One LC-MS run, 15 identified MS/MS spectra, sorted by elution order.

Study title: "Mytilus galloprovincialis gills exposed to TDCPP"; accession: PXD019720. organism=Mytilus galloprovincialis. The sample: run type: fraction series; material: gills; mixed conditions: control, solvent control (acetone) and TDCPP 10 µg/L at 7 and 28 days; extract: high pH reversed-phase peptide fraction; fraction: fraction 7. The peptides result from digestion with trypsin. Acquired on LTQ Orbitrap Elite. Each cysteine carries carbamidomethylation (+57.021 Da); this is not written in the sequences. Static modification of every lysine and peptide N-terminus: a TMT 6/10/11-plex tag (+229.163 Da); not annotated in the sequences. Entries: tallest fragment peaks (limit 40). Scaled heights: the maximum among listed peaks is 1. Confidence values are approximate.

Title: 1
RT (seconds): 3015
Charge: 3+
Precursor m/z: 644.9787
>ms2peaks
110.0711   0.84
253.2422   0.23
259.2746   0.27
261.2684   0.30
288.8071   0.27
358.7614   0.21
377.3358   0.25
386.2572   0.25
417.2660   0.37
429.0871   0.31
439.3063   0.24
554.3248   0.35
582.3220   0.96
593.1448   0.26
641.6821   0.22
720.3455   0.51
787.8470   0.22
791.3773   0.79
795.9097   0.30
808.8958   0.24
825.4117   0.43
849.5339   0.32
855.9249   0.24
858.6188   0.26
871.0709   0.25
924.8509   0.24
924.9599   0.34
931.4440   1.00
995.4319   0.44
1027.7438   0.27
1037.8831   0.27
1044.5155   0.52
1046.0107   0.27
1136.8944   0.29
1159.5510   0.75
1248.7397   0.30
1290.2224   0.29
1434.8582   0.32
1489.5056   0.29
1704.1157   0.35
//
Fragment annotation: 720.3455 is y6; 791.3773 is y7 +A; 995.4319 is y9 +GM(+15.99); 582.3220 is b3 +SQH; 825.4117 is b5 +QD; 931.4440 is y9-64; 1159.5510 is y11-64; 417.2660 is a2; 554.3248 is a3; 110.0711 is immonium H
Best candidate: SQHQDLGM(+15.99)AGSCLQR
Estimated probability: 0.90
Modified residues: oxidation on M8
Cleavages seen: 5 of 14
Species: Mytilus galloprovincialis

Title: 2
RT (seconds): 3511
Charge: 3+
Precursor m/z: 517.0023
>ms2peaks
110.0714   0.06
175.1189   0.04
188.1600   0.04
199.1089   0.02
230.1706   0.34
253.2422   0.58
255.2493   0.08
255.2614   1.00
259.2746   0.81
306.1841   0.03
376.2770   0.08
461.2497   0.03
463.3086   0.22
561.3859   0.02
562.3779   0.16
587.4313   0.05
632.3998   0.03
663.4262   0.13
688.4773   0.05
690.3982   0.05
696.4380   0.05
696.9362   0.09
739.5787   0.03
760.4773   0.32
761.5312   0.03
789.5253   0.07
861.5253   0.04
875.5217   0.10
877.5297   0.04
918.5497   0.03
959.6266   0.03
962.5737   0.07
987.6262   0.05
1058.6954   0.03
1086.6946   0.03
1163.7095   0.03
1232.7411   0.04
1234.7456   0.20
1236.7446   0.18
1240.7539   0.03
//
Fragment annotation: 376.2770 is y1 +K; 463.3086 is y2 +S; 562.3779 is y3 +V; 663.4262 is y4 +T; 760.4773 is y5 +P; 861.5253 is y6 +T; 962.5737 is y7 +T; 587.4313 is b1 +K; 688.4773 is b2 +T; 789.5253 is b3 +T; 987.6262 is b5 +PT; 1086.6946 is b6 +V; 761.5312 is a3; 959.6266 is a5; 1058.6954 is a6; 230.1706 is cleaved tag
Best candidate: KTTPTVSK
Estimated probability: 0.99
Modified residues: only the fixed ones
Cleavages seen: 7 of 7
Species: Mytilus galloprovincialis

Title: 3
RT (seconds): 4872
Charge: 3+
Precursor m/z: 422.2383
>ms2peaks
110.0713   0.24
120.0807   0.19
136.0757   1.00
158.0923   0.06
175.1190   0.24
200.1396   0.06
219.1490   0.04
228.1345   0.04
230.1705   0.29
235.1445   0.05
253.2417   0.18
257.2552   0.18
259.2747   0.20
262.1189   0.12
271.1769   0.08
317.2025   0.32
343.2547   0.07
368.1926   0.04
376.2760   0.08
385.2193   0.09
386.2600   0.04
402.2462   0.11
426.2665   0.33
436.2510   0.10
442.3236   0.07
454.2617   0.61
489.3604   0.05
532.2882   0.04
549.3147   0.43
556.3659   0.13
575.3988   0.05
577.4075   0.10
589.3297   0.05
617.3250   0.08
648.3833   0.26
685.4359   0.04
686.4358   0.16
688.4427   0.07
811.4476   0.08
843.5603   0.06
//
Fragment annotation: 175.1190 is y1 +R; 402.2462 is y3 +NL; 549.3147 is y4 +F; 648.3833 is y5 +V; 811.4476 is y6 +Y; 317.2025 is b1 +S; 454.2617 is b2 +H; 617.3250 is b3 +Y; 158.0923 is y1-17; 271.1769 is y2-17; 385.2193 is y3-17; 532.2882 is y4-17; 436.2510 is b2-18; 426.2665 is a2; 589.3297 is a3; 200.1396 is internal NL-28; 228.1345 is internal NL; 262.1189 is internal FN; 110.0713 is immonium H; 120.0807 is immonium F; 136.0757 is immonium Y; 230.1705 is cleaved tag
Best candidate: SHYVFNLR
Estimated probability: 0.99
Modified residues: only the fixed ones
Cleavages seen: 6 of 7

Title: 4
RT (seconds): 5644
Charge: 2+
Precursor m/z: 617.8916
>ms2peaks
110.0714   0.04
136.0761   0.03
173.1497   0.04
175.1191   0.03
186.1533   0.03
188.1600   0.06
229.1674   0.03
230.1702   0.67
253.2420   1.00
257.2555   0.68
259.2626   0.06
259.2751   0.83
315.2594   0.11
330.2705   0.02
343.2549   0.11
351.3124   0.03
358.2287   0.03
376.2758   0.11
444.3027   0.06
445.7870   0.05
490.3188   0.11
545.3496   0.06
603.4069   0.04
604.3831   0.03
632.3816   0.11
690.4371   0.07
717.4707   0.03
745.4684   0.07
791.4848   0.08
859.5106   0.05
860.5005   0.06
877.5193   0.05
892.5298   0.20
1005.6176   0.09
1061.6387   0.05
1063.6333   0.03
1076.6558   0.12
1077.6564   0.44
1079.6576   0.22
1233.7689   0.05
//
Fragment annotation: 376.2758 is y1 +K; 490.3188 is y2 +N; 603.4069 is y3 +L; 690.4371 is y4 +S; 791.4848 is y5 +T; 892.5298 is y6 +T; 343.2549 is b1 +L; 444.3027 is b2 +T; 545.3496 is b3 +T; 632.3816 is b4 +S; 745.4684 is b5 +L; 859.5106 is b6 +N; 315.2594 is a1; 717.4707 is a5; 230.1702 is cleaved tag
Best candidate: LTTSLNK
Estimated probability: 0.99
Modified residues: only the fixed ones
Cleavages seen: 6 of 6
Species: Mytilus galloprovincialis

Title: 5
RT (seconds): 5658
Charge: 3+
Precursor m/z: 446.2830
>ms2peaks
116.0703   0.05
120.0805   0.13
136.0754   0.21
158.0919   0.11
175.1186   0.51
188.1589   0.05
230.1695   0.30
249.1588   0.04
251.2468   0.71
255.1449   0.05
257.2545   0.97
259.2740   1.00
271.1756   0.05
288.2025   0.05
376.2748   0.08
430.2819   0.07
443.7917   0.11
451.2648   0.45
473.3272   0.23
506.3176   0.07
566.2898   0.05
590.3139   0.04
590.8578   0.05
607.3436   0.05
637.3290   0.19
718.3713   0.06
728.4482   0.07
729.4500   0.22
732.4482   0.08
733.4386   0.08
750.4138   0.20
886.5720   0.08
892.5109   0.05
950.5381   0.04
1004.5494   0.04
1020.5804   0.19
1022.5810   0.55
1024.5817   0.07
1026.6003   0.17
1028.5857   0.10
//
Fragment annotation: 175.1186 is y1 +R; 288.2025 is y2 +L; 451.2648 is y3 +Y; 566.2898 is y4 +D; 637.3290 is y5 +A; 750.4138 is y6 +I; 886.5720 is b4; 443.7917 is b4^2; 158.0919 is y1-17; 271.1756 is y2-17; 136.0754 is immonium Y; 230.1695 is cleaved tag
Best candidate: KIADYLR
Estimated probability: 0.99
Modified residues: only the fixed ones
Cleavages seen: 6 of 6

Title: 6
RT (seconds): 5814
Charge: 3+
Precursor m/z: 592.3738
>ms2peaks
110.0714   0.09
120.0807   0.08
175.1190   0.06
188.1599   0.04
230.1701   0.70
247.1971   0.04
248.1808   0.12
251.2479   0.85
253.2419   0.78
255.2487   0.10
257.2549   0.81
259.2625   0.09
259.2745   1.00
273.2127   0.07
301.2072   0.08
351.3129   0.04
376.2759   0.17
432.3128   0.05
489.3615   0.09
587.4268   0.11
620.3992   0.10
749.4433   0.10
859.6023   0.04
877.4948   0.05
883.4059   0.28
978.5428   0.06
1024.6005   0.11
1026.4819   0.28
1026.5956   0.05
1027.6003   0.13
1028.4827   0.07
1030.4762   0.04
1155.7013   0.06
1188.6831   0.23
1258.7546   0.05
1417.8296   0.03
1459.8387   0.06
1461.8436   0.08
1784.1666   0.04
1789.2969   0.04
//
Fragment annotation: 376.2759 is y1 +K; 489.3615 is y2 +I; 620.3992 is y3 +M; 749.4433 is y4 +E; 877.4948 is y5 +Q; 978.5428 is y6 +T; 1188.6831 is y8 +PL; 587.4268 is b1 +K; 1155.7013 is b6; 230.1701 is cleaved tag
Best candidate: KPLTQEMIK
Estimated probability: 0.90
Modified residues: only the fixed ones
Cleavages seen: 7 of 8
Species: Mytilus galloprovincialis

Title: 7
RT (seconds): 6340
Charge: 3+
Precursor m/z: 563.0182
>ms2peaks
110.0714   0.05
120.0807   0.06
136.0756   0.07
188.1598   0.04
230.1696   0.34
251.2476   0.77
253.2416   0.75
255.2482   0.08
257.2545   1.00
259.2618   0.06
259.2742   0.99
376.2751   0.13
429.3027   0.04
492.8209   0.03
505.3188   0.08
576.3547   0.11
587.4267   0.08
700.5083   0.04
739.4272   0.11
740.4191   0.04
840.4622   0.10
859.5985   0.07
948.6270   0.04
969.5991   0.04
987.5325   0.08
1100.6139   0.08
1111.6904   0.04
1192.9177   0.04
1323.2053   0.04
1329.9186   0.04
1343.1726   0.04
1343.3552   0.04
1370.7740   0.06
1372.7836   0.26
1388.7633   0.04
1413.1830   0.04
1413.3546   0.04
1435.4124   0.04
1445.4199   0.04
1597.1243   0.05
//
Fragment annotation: 376.2751 is y1 +K; 505.3188 is y2 +E; 576.3547 is y3 +A; 840.4622 is y5 +TY; 987.5325 is y6 +F; 1100.6139 is y7 +I; 587.4267 is b1 +K; 700.5083 is b2 +I; 948.6270 is b4 +FT; 1111.6904 is b5 +Y; 120.0807 is immonium F; 136.0756 is immonium Y; 230.1696 is cleaved tag
Best candidate: KIFTYAEK
Estimated probability: 0.99
Modified residues: only the fixed ones
Cleavages seen: 7 of 7
Species: Mytilus galloprovincialis

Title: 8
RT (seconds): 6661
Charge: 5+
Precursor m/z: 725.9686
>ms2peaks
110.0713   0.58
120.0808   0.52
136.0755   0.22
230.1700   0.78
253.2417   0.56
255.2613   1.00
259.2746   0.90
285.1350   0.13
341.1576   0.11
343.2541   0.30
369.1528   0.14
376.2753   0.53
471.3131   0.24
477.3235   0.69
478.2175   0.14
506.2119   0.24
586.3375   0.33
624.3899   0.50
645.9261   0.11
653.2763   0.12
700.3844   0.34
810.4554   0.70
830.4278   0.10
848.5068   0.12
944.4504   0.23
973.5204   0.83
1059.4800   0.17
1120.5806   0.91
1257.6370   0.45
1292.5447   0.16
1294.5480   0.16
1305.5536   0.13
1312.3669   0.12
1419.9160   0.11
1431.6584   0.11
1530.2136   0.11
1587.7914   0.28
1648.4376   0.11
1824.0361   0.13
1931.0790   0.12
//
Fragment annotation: 376.2753 is y1 +K; 477.3235 is y2 +T; 624.3899 is y3 +F; 810.4554 is y5 +GE; 973.5204 is y6 +Y; 1120.5806 is y7 +F; 1257.6370 is y8 +H; 343.2541 is b1 +L; 471.3131 is b2 +Q; 586.3375 is b3 +D; 700.3844 is b4 +N; 944.4504 is b6 +ED; 1059.4800 is b7 +D; 1587.7914 is b10 +KGN; 285.1350 is internal HF; 369.1528 is internal SSGH; 110.0713 is immonium H; 120.0808 is immonium F; 136.0755 is immonium Y; 230.1700 is cleaved tag
Best candidate: LQDNEDDKGNINSVSSGHHFYGEFTK
Estimated probability: 0.99
Modified residues: only the fixed ones
Cleavages seen: 14 of 25
Species: Mytilus galloprovincialis

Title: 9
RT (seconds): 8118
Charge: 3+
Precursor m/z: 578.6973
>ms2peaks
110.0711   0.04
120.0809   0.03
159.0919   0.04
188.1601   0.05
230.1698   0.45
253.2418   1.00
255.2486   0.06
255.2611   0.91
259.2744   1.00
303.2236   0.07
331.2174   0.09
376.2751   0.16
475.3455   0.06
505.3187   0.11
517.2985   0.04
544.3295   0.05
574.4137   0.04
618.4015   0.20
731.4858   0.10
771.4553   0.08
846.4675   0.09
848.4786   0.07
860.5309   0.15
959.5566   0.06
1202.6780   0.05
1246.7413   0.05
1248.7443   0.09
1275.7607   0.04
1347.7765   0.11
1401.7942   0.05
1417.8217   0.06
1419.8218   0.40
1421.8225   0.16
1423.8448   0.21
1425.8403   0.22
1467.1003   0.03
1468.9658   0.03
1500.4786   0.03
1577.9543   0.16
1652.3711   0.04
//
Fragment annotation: 376.2751 is y1 +K; 505.3187 is y2 +E; 618.4015 is y3 +L; 731.4858 is y4 +I; 860.5309 is y5 +E; 331.2174 is b1 +T; 517.2985 is b2 +W; 303.2236 is a1; 159.0919 is immonium W; 230.1698 is cleaved tag
Best candidate: TWKEILEK
Estimated probability: 0.90
Modified residues: only the fixed ones
Cleavages seen: 7 of 7
Species: Mytilus galloprovincialis

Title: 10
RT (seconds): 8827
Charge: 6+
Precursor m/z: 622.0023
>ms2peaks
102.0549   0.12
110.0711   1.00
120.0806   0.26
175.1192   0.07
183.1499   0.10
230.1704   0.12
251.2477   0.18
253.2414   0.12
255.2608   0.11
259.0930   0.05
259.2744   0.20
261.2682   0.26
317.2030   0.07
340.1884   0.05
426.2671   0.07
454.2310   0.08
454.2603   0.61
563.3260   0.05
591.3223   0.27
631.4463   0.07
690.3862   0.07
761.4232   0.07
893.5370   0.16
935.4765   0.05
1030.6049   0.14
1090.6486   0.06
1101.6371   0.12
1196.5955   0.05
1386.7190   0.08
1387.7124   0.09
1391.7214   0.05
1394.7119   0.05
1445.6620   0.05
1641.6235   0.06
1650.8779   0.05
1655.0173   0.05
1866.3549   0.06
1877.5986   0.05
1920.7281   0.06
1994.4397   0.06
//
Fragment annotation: 175.1192 is y1 +R; 631.4463 is y3 +KV; 893.5370 is y5 +FD; 1030.6049 is y6 +H; 1101.6371 is y7 +A; 317.2030 is b1 +S; 454.2603 is b2 +H; 591.3223 is b3 +H; 690.3862 is b4 +V; 761.4232 is b5 +A; 1391.7214 is b11-18; 426.2671 is a2; 563.3260 is a3; 259.0930 is internal EE; 340.1884 is internal PIE; 454.2310 is internal PIEN; 102.0549 is immonium E; 110.0711 is immonium H; 120.0806 is immonium F; 230.1704 is cleaved tag
Best candidate: SHHVAFSAELTHPIENIAAEEIAHFDKVR
Estimated probability: 0.90
Modified residues: only the fixed ones
Cleavages seen: 10 of 28

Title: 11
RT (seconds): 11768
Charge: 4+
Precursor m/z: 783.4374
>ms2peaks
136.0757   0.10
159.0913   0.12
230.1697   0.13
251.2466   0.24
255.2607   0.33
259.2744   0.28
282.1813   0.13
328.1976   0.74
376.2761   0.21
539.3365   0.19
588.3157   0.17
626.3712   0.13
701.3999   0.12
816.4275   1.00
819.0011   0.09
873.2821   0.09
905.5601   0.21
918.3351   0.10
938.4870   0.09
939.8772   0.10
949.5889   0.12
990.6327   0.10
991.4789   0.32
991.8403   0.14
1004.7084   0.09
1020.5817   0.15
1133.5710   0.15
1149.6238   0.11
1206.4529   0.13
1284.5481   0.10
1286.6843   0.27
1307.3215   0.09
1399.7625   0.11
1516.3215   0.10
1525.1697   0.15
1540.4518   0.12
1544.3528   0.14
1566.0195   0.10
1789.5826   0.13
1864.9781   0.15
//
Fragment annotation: 376.2761 is y1 +K; 539.3365 is y2 +Y; 905.5601 is y6; 1020.5817 is y7 +D; 1149.6238 is y8 +E; 1286.6843 is y9 +H; 1399.7625 is y10 +L; 588.3157 is b4; 701.3999 is b5 +I; 816.4275 is b6 +D; 282.1813 is internal PAL; 136.0757 is immonium Y; 159.0913 is immonium W; 230.1697 is cleaved tag
Best candidate: SGDVIDHVVWPALLLHEDGPVLYK
Estimated probability: 0.90
Modified residues: only the fixed ones
Cleavages seen: 10 of 23
Species: Mytilus galloprovincialis

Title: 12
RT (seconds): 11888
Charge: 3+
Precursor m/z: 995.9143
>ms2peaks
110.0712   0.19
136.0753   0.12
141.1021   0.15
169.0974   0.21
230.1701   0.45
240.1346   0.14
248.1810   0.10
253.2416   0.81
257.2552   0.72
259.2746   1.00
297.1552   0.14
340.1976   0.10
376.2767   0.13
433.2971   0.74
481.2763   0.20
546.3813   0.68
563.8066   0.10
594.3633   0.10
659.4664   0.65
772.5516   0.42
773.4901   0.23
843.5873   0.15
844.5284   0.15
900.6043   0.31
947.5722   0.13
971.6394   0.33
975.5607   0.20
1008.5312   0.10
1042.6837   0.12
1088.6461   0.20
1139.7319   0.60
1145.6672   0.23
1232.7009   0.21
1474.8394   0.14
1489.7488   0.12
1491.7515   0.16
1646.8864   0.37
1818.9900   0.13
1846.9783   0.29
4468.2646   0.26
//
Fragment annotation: 376.2767 is y1 +K; 433.2971 is y2 +G; 546.3813 is y3 +I; 659.4664 is y4 +L; 772.5516 is y5 +L; 843.5873 is y6 +A; 900.6043 is y7 +G; 971.6394 is y8 +A; 1042.6837 is y9 +A; 1139.7319 is y10 +P; 773.4901 is b3 +AKD; 844.5284 is b4 +A; 975.5607 is b5 +M; 1088.6461 is b6 +L; 1145.6672 is b7 +G; 1232.7009 is b8 +S; 1474.8394 is b10 +IE; 1646.8864 is b12 +GD; 1846.9783 is b14 +LS; 947.5722 is a5; 1818.9900 is a14; 141.1021 is internal PA-28; 169.0974 is internal PA; 240.1346 is internal PAA; 297.1552 is internal PAAG; 481.2763 is internal PAAGAL; 230.1701 is cleaved tag
Best candidate: AKDAMLGSIEGDLSPAAGALLIGK
Estimated probability: 0.99
Modified residues: only the fixed ones
Cleavages seen: 18 of 23
Species: Mytilus galloprovincialis

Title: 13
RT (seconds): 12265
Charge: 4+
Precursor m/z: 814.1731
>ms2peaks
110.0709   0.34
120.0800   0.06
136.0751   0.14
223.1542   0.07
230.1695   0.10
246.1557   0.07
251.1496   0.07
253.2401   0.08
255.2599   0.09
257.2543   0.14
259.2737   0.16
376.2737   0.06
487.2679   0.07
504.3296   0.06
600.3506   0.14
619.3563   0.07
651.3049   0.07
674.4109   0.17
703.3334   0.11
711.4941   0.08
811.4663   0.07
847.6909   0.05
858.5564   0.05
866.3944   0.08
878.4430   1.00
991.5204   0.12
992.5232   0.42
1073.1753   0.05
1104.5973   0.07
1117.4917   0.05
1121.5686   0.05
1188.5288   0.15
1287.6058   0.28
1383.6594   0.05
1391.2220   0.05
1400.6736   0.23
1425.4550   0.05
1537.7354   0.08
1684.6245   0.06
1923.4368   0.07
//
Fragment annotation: 246.1557 is y2 +AR; 703.3334 is y7; 866.3944 is y8 +Y; 1117.4917 is y10 +NH; 1188.5288 is y11 +A; 1287.6058 is y12 +V; 1400.6736 is y13 +I; 1537.7354 is y14 +H; 487.2679 is b2 +EQ; 600.3506 is b3 +L; 878.4430 is b5 +YD; 991.5204 is b6 +I; 1104.5973 is b7 +L; 1383.6594 is y13-17; 223.1542 is internal LH-28; 251.1496 is internal LH; 110.0709 is immonium H; 136.0751 is immonium Y; 230.1695 is cleaved tag
Best candidate: EQLYDILVDVDALHIVANHYSSPGEAR
Estimated probability: 0.99
Modified residues: only the fixed ones
Cleavages seen: 13 of 26
Species: Mytilus galloprovincialis
Apparently also in the isolation window: IMLSHLVDYFPEFDGAK (3+, m/z 814.10): 376.2737 is y1; 504.3296 is y3; 619.3563 is y4; 811.4663 is b5; 992.5232 is y7

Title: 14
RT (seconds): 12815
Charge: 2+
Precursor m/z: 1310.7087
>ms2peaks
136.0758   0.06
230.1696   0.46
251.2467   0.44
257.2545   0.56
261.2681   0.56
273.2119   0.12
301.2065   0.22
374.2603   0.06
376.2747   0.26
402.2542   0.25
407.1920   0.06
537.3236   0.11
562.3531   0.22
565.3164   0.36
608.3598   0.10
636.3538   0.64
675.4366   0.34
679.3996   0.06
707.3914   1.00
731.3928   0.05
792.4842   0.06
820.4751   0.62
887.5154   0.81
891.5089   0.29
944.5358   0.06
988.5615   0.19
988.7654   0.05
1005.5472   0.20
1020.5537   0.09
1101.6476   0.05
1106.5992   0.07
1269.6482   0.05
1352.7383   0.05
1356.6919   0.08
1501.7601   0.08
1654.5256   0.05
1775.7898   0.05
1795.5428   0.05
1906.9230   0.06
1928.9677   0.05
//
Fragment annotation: 376.2747 is y1 +K; 562.3531 is y2 +W; 675.4366 is y3 +L; 887.5154 is y5 +PD; 988.5615 is y6 +T; 1101.6476 is y7 +L; 301.2065 is b1 +A; 402.2542 is b2 +T; 565.3164 is b3 +Y; 636.3538 is b4 +A; 707.3914 is b5 +A; 820.4751 is b6 +I; 891.5089 is b7 +A; 1005.5472 is b8 +N; 1106.5992 is b9 +T; 1356.6919 is b11 +YS; 1501.7601 is b12-18; 273.2119 is a1; 374.2603 is a2; 537.3236 is a3; 608.3598 is a4; 679.3996 is a5; 792.4842 is a6; 407.1920 is internal TYAA; 136.0758 is immonium Y; 230.1696 is cleaved tag
Best candidate: ATYAAIANTYSYLTPDLWK
Estimated probability: 0.99
Modified residues: only the fixed ones
Cleavages seen: 16 of 18
Species: Mytilus galloprovincialis

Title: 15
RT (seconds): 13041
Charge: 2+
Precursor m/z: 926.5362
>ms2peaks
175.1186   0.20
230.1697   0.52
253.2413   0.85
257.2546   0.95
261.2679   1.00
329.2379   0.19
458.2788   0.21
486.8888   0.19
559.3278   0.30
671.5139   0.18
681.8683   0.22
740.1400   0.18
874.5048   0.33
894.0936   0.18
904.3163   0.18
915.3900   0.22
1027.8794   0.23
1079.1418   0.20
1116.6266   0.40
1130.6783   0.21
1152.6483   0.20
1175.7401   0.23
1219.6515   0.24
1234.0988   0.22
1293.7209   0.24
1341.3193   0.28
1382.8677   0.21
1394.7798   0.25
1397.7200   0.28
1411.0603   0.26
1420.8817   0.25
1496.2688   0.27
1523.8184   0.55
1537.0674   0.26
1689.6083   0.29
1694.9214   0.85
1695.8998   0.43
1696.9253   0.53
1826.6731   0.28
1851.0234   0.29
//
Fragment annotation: 175.1186 is y1 +R; 1293.7209 is y11; 1394.7798 is y12 +T; 1523.8184 is y13 +E; 329.2379 is b1 +V; 458.2788 is b2 +E; 559.3278 is b3 +T; 874.5048 is b6 +TTL; 1116.6266 is b8 +IE; 230.1697 is cleaved tag
Best candidate: VETTTLIEFITTVR
Estimated probability: 0.90
Modified residues: only the fixed ones
Cleavages seen: 6 of 13
Species: Mytilus galloprovincialis